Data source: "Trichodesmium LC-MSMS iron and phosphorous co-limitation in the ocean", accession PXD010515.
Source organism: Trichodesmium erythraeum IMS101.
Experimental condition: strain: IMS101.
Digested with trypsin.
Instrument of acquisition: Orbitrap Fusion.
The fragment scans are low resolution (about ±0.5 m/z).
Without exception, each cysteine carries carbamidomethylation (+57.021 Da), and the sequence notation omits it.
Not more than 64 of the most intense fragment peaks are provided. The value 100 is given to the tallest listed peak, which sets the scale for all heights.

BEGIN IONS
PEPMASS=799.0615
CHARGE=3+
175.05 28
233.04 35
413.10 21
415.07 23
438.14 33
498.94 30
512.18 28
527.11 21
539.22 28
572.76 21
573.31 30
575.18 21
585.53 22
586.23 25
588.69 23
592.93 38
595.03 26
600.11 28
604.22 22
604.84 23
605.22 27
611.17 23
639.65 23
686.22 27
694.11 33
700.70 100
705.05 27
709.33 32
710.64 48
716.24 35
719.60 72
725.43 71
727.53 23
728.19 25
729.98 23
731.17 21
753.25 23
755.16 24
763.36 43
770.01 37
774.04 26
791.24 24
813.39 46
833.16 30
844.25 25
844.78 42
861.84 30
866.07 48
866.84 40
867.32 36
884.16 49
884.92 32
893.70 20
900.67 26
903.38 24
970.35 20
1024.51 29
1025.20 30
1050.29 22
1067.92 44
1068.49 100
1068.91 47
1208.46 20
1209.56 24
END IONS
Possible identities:
1. M(ox)ISSNDFRPGVTIELDGSVWR [fairly high]
Modifications: oxidation on M1
Molecular formula: C104H163N29O34S
Calculated monoisotopic mass: 2394.1638 Da
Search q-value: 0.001
Precursor neutral mass: 2394.163 Da
Explained peaks: 175.05 y1+, 233.04 a2+, 586.23 y5-H2O+, 588.69 y10++, 604.22 y5+, 611.17 b11++, 719.60 y6+, 1024.51 y18++, 1068.49 y19++